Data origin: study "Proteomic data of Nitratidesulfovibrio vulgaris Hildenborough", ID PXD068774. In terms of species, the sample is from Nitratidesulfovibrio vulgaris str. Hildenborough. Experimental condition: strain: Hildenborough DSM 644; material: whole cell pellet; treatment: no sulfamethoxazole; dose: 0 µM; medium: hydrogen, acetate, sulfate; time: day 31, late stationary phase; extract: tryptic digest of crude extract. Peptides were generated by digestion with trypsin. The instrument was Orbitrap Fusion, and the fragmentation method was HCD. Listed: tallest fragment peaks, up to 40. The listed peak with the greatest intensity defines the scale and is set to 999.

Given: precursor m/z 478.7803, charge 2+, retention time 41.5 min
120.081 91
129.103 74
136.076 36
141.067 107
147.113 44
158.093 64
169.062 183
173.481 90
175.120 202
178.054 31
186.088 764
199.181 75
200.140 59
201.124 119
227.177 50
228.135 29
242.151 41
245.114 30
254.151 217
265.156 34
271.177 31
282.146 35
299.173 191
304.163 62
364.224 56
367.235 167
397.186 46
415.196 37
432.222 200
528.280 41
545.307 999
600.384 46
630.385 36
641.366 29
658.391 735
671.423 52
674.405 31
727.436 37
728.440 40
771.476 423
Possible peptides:
1. ANLLLQER	99%
Chemical formula: C41H73N13O13
Precursor mass error: +1.0 ppm
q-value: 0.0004
From protein: glycogen phosphorylase (DVU_2349, Q729K1)
Location: 513-520
Species: Nitratidesulfovibrio vulgaris
Observed mass: 955.546 Da
Identified fragments:
m/z 175.120: y1
m/z 304.163: y2
m/z 432.222: y3
m/z 545.307: y4
m/z 658.391: y5
m/z 771.476: y6
m/z 186.088: b2
m/z 299.173: b3
m/z 415.196: y3-NH3
m/z 528.280: y4-NH3
m/z 641.366: y5-NH3
m/z 169.062: b2-NH3
m/z 282.146: b3-NH3
m/z 158.093: a2
m/z 271.177: a3
m/z 199.181: int. LL-CO
m/z 200.140: int. NL-CO
m/z 227.177: int. LL
m/z 228.135: int. NL
m/z 242.151: int. LQ